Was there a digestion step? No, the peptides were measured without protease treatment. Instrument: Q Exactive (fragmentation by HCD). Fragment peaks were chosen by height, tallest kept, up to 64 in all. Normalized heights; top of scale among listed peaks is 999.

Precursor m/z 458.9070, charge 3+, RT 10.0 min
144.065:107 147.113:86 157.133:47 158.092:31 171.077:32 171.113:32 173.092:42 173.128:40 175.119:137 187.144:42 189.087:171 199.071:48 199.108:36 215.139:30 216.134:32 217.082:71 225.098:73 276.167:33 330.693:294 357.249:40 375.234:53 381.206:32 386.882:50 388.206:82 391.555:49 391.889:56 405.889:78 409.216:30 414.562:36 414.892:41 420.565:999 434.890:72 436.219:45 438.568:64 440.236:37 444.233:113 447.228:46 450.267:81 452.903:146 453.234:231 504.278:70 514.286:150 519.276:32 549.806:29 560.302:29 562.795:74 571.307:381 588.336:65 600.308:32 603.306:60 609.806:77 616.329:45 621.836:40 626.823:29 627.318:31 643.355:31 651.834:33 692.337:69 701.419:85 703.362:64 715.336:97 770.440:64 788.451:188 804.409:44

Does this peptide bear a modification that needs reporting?
No, there is none to report.

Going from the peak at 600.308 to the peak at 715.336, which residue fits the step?
The gap comes to 115.028. The residue that fits is aspartate (D), residue mass 115.027.

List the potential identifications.
- DTNLRDREVTR, 99%

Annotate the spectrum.
y1-NH3 at 158.092; y1 at 175.119; a2 at 189.087; b2-H2O at 199.071; b2 at 217.082; y2 at 276.167; y5^2 at 330.693; y3 at 375.234; y9^3 at 386.882; y6^2 at 388.206; y10^3 at 420.565; b7^2 at 436.219; parent-H2O^3 at 452.903; parent-NH3^3 at 453.234; y4 at 504.278; y8-NH3^2 at 514.286; y9-NH3^2 at 571.307; b5 at 600.308; y10-NH3^2 at 621.836; y5-NH3 at 643.355; b6 at 715.336